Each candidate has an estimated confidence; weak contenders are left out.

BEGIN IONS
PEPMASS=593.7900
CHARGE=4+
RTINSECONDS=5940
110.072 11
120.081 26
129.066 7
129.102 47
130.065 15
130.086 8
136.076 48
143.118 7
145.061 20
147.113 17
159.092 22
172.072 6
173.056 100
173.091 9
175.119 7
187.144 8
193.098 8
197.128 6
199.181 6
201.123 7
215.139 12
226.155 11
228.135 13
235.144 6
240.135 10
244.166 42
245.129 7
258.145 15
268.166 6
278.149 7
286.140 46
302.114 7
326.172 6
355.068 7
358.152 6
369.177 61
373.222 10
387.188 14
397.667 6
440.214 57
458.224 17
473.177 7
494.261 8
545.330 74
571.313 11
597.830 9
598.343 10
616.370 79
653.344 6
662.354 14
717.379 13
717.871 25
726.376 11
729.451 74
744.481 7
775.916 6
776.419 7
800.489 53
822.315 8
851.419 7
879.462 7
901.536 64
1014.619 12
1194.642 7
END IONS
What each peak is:
| m/z | ion |
|---|---|
| 147.113 | y1 +K |
| 244.166 | y2 +P |
| 744.481 | y6 |
| 1194.642 | y10 |
| 597.830 | y10++ |
| 662.354 | y11++ +E |
| 726.376 | y12++ +Q |
| 775.916 | y13++ +V |
| 172.072 | b2 +NG |
| 358.152 | b3 +W |
| 473.177 | b4 +D |
| 822.315 | b6 +WY |
| 129.102 | y1-H2O |
| 130.086 | y1-NH3 |
| 226.155 | y2-H2O |
| 653.344 | y11-H2O++ |
| 717.379 | y12-H2O++ |
| 717.871 | y12-NH3++ |
| 373.222 | internal KPF |
| 120.081 | imm F |
| 136.076 | imm Y |
| 159.092 | imm W |
| 776.419 | y13++ isotope |
Best hit: NGWDWYVQESSFEKPFKPK 0.99
Elemental formula: C113H154N26O31
Calculated mass: 2371.1273 Da
Cleavages seen: 10 of 18
Protein match: NADH dehydrogenase [ubiquinone] iron-sulfur protein 4, mitochondrial (GEV33_010395, A0A8J6HD02)
Position in protein: 211-229
Protein's organism: Tenebrio molitor
Observed mass: 2371.131 Da

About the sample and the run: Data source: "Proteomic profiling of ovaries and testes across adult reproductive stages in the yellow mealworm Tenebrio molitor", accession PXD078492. Organism: Tenebrio molitor. The sample: material: ovary; time: 1 days post-eclosion. Digestion enzyme: trypsin. Setup: Q Exactive HF, HCD.